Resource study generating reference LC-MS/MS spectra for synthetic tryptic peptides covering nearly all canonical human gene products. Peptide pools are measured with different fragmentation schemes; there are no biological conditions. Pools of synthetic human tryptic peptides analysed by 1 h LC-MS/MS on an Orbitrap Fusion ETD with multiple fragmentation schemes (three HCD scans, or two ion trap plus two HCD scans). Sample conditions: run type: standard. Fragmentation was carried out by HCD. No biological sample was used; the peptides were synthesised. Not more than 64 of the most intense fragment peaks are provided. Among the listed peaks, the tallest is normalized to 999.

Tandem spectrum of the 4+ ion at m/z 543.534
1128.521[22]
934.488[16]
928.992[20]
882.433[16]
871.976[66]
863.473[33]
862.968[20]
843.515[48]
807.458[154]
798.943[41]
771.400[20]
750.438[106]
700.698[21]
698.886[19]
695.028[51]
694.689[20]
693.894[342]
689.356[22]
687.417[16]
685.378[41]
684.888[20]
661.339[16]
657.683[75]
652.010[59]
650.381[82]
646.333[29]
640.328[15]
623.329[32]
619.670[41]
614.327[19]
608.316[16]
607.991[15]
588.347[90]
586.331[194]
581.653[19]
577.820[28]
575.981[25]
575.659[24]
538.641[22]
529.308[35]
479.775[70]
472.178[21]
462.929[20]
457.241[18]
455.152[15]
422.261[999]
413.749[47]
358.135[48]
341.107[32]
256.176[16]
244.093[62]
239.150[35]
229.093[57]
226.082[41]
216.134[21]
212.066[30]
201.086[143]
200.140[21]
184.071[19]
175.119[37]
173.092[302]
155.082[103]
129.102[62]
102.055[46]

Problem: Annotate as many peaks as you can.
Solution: imm E at 102.055, a2 at 173.092, y1 at 175.119, b2 at 201.086, internal-SK at 216.134, internal-EN-H2O at 226.082, internal-NN at 229.093, internal-EN at 244.093, internal-VR at 256.176, internal-ENN at 358.135, y7-NH3(2+) at 413.749, y7(2+) at 422.261, internal-KNVD at 457.241, y12(3+) at 462.929, internal-NNEN at 472.178, y8(2+) at 479.775, y9(2+) at 529.308, y14(3+) at 538.641, y10-NH3(2+) at 577.820, y15(3+) at 581.653, y10(2+) at 586.331, y5 at 588.347, y16(3+) at 619.670, y11(2+) at 650.381, y17(3+) at 657.683, y12-H2O(2+) at 684.888, y12-NH3(2+) at 685.378, y12(2+) at 693.894, y18(3+) at 700.698, y13(2+) at 750.438, y14-NH3(2+) at 798.943, y14(2+) at 807.458, y7 at 843.515, y15-H2O(2+) at 862.968, y15-NH3(2+) at 863.473, y15(2+) at 871.976, y16(2+) at 928.992

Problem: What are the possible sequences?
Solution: AENNENISKNVDVRPKTSR, confident, 99%

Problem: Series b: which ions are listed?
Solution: b2.

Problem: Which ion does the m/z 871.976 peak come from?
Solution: At m/z 871.976 the ion is y15(2+), which denotes the last 15 residues (ENISKNVDVRPKTSR), charge 2+.

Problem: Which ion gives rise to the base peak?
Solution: What appears at m/z 422.261 is y7(2+), namely the last 7 residues (VRPKTSR), charge 2+.

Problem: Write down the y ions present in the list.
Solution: y1, y5, y7, y8, y9, y10, y11, y12, y13, y14, y15, y16, y17 and y18.